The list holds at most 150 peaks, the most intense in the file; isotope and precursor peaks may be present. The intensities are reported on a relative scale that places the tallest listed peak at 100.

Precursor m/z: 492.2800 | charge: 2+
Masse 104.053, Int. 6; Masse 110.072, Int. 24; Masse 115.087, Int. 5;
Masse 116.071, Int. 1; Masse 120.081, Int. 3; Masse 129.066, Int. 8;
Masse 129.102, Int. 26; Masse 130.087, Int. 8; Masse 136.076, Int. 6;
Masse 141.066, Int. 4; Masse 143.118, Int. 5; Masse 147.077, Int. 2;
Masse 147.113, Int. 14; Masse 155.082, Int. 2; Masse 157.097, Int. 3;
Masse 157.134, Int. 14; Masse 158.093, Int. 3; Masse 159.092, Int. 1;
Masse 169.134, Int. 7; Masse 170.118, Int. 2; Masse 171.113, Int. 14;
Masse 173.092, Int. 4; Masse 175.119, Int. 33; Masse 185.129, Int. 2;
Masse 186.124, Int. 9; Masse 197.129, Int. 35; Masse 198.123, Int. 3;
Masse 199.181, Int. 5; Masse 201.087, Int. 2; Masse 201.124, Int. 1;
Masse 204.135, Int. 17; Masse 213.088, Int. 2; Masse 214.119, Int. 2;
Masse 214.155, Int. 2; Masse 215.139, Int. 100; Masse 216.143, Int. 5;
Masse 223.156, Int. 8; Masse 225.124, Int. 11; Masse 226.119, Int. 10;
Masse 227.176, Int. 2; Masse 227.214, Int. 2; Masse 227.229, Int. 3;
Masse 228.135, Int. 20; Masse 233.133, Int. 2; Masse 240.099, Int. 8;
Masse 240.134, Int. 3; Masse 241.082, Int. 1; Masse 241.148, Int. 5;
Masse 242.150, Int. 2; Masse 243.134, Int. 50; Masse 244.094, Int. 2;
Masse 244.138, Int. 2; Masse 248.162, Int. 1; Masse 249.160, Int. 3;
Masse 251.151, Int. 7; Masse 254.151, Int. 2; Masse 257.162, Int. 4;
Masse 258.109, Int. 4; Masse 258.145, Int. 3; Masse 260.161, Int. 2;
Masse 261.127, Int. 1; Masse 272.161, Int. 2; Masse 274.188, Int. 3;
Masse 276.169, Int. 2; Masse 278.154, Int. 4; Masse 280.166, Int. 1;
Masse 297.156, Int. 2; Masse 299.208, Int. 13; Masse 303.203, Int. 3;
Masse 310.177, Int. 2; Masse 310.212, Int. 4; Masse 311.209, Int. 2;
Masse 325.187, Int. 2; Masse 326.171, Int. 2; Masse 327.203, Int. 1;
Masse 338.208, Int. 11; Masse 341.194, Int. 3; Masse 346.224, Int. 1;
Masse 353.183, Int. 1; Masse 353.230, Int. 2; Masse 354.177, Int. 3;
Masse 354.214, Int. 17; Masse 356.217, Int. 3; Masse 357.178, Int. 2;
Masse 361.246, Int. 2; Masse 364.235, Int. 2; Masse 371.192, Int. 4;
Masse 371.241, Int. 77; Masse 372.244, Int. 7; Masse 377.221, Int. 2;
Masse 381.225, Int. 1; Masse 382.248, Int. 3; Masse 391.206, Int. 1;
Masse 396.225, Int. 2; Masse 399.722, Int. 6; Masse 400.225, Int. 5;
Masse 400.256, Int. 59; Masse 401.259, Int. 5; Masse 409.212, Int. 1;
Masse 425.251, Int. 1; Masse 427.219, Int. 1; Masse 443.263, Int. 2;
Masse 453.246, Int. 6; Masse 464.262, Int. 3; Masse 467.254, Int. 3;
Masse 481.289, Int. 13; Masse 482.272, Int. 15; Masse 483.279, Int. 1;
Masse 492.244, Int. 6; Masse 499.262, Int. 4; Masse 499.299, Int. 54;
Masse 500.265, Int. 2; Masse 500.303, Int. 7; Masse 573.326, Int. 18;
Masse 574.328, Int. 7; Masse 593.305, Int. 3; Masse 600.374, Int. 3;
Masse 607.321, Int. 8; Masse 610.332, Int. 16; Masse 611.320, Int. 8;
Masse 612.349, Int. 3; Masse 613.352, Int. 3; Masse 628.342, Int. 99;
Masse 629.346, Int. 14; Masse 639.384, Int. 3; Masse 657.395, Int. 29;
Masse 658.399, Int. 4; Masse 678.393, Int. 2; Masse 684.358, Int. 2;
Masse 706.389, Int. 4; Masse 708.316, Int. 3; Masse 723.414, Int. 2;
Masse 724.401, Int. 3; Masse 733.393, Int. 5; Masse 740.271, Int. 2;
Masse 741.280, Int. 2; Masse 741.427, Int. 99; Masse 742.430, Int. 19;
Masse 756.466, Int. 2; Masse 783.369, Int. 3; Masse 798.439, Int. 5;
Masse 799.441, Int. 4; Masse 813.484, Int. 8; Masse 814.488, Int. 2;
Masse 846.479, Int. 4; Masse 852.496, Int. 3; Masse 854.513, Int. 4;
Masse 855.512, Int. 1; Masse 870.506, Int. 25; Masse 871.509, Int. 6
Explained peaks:
175.119  y1
274.188  y2
371.241  y3
499.299  y4
628.342  y5
741.427  y6
854.513  y7
243.134  b2
356.217  b3
158.093  y1-NH3
257.162  y2-NH3
353.230  y3-H2O
354.214  y3-NH3
481.289  y4-H2O
482.272  y4-NH3
610.332  y5-H2O
611.320  y5-NH3
723.414  y6-H2O
724.401  y6-NH3
225.124  b2-H2O
338.208  b3-H2O
467.254  b4-H2O
215.139  a2
169.134  internal PV-CO
197.129  internal PV
198.123  internal QP-CO
199.181  internal LL-CO
226.119  internal QP
227.176  internal LL
240.099  internal EQ-H2O
258.109  internal EQ
325.187  internal QPV
353.183  internal LEQ-H2O
371.192  internal LEQ
216.143  a2 iso1
244.138  b2 iso1
372.244  y3 iso1
483.279  y4-NH3 iso1
500.303  y4 iso1
629.346  y5 iso1
742.430  y6 iso1
855.512  y7 iso1
Likeliest peptide: ELLEQPVR 99%
Mods: none | Error: +0.7 ppm | Intensity explained: 57% | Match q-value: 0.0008 | Taxon: Danio rerio | Precursor neutral mass: 982.545 Da | Order not fixed by the main ion series: none
Further peaks fit a co-eluting peptide: IGGVGTVPVGK (2+, m/z 492.30): y1 147.113, b2 171.113, y2 204.135, b3 228.135, y3 303.203, b4 327.203, y4 400.256, y6 600.374, y7 657.395, y8 756.466, y9 813.484, y10 870.506

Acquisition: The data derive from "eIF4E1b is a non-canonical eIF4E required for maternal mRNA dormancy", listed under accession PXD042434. Species: Danio rerio. Protein digestion was performed with trypsin. Fragmentation = HCD.